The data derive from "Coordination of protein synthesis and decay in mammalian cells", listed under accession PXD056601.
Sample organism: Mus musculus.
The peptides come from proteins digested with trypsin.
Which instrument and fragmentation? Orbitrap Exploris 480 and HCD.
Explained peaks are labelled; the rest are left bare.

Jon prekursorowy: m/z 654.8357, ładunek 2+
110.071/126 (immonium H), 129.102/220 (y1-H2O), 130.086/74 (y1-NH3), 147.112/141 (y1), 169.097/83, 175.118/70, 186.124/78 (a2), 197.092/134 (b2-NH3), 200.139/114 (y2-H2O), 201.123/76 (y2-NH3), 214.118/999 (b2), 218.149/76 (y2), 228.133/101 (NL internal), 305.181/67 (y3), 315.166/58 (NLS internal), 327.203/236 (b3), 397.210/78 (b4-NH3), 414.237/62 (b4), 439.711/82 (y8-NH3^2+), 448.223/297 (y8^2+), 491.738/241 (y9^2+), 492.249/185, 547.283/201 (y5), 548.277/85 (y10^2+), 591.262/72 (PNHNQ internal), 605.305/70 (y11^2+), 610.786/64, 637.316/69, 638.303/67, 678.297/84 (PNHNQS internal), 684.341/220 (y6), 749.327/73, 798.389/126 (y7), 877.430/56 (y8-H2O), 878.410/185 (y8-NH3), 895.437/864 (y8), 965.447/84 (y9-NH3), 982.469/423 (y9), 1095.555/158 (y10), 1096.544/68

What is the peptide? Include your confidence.
VNLSPNHNQSAK [99%]